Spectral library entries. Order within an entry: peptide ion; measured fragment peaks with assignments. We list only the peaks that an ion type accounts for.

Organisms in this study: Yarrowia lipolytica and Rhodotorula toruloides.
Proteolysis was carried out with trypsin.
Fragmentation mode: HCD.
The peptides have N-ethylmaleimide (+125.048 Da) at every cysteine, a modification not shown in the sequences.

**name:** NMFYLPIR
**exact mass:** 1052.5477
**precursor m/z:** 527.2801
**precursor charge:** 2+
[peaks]
120.080 13 = imm F
136.075 10 = imm Y
175.118 4 = y1
218.095 32 = a2
229.063 4 = b2-NH3
246.090 18 = b2
283.142 2 = internal-FY-CO
311.139 2 = internal-FY
368.228 3 = y3-NH3
376.131 3 = b3-NH3
385.255 23 = y3
393.158 19 = b3
498.339 20 = y4
518.272 2 = parent-H2O²⁺
661.403 63 = y5
808.470 100 = y6
END
Match probability: 99%

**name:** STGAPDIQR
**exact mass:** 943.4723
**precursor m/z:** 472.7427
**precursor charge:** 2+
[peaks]
159.075 2 = internal-TG
161.091 16 = a2
171.075 6 = b2-H2O
175.118 5 = y1
185.091 1 = internal-PD-CO
189.086 16 = b2
213.086 2 = internal-PD
228.097 30 = b3-H2O
230.112 2 = internal-TGA
246.107 15 = b3
286.150 1 = y2-NH3
289.149 9 = a4
299.134 5 = b4-H2O
303.176 2 = y2
314.673 26 = y5²⁺
317.144 10 = b4
350.192 2 = y6²⁺
416.260 13 = y3
429.226 2 = y8²⁺
454.230 1 = internal-PDIQ
463.737 9 = parent-H2O²⁺
531.287 5 = y4
611.312 3 = y5-NH3
628.340 100 = y5
699.376 6 = y6
756.398 72 = y7
END
Match probability: 99%

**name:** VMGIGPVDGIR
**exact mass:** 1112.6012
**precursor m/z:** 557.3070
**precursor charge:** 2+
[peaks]
175.118 5 = y1
203.121 47 = a2
231.116 22 = b2
268.166 12 = internal-IGP
288.138 35 = b3
328.689 4 = y6²⁺
345.224 14 = y3
357.205 12 = y7²⁺
373.227 18 = a4
401.224 4 = b4
442.253 4 = y9²⁺
507.775 8 = y10²⁺
548.306 5 = parent-H2O²⁺
656.373 25 = y6
713.394 97 = y7
826.481 9 = y8
883.499 100 = y9
1014.545 9 = y10
END
Match probability: 99%

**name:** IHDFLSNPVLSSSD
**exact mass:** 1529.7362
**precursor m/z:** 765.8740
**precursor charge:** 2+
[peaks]
203.065 26 = y2-H2O
221.075 45 = y2
308.107 23 = y3
462.730 42 = b8²⁺
512.262 36 = b9²⁺
626.329 25 = b5
704.348 28 = y7
756.858 37 = parent-H2O²⁺
809.389 28 = b7-H2O
827.399 100 = b7
924.458 23 = b8
1023.515 82 = b9
1136.600 78 = b10
1223.638 26 = b11
END
Match probability: 99%